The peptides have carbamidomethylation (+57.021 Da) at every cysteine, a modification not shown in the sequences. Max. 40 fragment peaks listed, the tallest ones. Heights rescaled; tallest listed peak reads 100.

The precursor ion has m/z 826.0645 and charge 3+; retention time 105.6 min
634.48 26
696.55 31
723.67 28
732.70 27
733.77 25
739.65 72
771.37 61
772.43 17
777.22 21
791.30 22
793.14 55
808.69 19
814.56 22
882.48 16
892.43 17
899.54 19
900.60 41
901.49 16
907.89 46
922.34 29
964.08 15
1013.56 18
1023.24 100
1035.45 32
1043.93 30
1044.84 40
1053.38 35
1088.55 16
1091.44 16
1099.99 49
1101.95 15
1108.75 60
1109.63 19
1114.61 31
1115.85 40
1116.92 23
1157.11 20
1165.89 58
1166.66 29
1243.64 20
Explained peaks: 634.48: y5 | 771.37: y6 +H | 900.60: y7 +E | 1013.56: y8 +I | 1114.61: y9 +T | 1243.64: y10 +E | 793.14: y13²⁺ +KNV | 907.89: y15²⁺ +ND | 964.08: y16²⁺ +L | 1043.93: y17²⁺ +C | 696.55: y17³⁺ | 1108.75: y18²⁺ +E | 739.65: y18³⁺ | 892.43: b7 | 732.70: b12²⁺ | 922.34: b15²⁺ +IEH | 1023.24: b17²⁺ +SD | 1115.85: b18²⁺ +W | 1165.89: b19²⁺ +V | 882.48: y7-H2O | 723.67: b12-H2O²⁺ | 777.22: y19³⁺ or b6 | 772.43: y6 M+1 | 901.49: y7 M+1
Sequence: FLECLNDKNVETIEHSDWVK
Confidence: very high
Other candidates: none in contention
Molecular formula: C109H166N28O36S | Calculated mass: 2475.1740 Da | Error: -1.0 ppm | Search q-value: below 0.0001 | From protein: Acetolactate synthase (ilvB, A0A0H3K9N7) | Protein's organism: Staphylococcus aureus | Stretches of unproven order: F1-L2, N6-D7, K8-V10, S16-D17

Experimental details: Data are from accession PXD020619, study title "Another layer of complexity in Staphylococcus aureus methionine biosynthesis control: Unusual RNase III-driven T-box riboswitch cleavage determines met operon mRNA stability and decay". Biological source: Staphylococcus aureus subsp. aureus str. Newman. Enzyme used for proteolysis: trypsin. Peptides were fragmented with CID. Expect fragment mass errors of up to 0.5 m/z.